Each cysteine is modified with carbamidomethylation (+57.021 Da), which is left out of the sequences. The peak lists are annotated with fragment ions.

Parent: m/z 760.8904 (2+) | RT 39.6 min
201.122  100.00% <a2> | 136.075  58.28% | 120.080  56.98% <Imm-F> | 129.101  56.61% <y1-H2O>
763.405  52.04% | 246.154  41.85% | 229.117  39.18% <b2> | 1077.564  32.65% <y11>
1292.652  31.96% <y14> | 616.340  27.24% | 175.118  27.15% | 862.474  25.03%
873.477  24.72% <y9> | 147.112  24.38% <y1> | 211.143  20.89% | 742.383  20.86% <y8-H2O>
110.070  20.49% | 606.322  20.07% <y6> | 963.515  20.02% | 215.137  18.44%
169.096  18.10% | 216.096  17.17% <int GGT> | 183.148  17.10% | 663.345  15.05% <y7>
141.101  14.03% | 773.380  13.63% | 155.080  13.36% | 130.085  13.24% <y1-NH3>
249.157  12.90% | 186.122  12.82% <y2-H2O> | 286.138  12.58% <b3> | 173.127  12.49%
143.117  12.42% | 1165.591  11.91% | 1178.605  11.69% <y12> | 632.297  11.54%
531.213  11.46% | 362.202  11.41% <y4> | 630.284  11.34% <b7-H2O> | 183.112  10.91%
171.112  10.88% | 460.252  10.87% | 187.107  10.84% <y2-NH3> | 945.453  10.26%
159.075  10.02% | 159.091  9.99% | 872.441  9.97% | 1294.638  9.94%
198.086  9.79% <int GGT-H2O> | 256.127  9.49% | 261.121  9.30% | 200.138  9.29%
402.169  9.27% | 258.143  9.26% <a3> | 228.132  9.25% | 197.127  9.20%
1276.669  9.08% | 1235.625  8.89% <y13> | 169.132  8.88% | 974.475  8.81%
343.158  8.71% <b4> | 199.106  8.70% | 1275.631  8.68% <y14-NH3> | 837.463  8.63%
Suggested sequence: VEGGTGFIPGPFGTGK (confident)
PTMs: none
Calculated monoisotopic mass: 1519.7671 Da
Bond coverage: 9 of 15
Neutral mass: 1519.766 Da
Cleavage: one end was not made by the enzyme
Stretches of unproven order: V1-E2, G6-F7, I8-P9, P11-F12, G13-G15

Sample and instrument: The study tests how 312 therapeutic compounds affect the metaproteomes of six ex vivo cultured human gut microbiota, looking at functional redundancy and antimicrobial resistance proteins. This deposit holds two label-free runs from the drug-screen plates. Conditions of this sample: organism: human gut metagenome; material: feces (ex vivo cultured gut microbiota). Digest: trypsin. Acquisition: HCD on Orbitrap Exploris 480.